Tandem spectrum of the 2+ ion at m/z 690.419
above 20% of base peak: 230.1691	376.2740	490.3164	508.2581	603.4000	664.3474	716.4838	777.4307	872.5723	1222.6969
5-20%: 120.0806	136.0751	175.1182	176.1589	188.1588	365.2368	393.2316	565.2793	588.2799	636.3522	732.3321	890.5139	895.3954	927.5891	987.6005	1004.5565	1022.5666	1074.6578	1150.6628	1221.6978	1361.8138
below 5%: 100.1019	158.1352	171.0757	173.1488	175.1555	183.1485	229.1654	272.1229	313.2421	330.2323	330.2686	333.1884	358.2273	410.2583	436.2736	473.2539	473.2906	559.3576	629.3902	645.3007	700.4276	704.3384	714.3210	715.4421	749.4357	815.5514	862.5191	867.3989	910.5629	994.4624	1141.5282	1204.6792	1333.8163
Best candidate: (+229.16)-YDGVLLNK(+229.16) 99%
Modified residues: a TMT 6/10/11-plex tag on the N-terminus and a TMT 6/10/11-plex tag on K8 | Bond coverage: 7 of 7 | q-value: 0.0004 | Protein match: Large ribosomal subunit protein uL5 (NEMVEDRAFT_v1g193684, A7SUJ1) | Observed mass: 1378.823 Da | Residues the ladder does not order: none
Marked peaks:
| m/z | ion |
|---|---|
| 136.08 | imm(Y) |
| 230.17 | intact tag |
| 272.12 | internal DGV |
| 365.24 | a1 |
| 376.27 | y1 |
| 393.23 | b1 |
| 473.29 | y2-NH3 |
| 490.32 | y2 |
| 508.26 | b2 |
| 565.28 | b3 |
| 603.40 | y3 |
| 636.35 | a4 |
| 664.35 | b4 |
| 716.48 | y4 |
| 749.44 | a5 |
| 777.43 | b5 |
| 815.55 | y5 |
| 862.52 | a6 |
| 872.57 | y6 |
| 890.51 | b6 |
| 987.60 | y7 |
| 1004.56 | b7 |

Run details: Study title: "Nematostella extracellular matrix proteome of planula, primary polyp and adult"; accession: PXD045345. The analysed material came from Nematostella vectensis. Sample conditions: material: decellularized mesoglea (extracellular matrix). Enzymatic digestion was performed using trypsin. The experiment used Q Exactive as its mass spectrometer.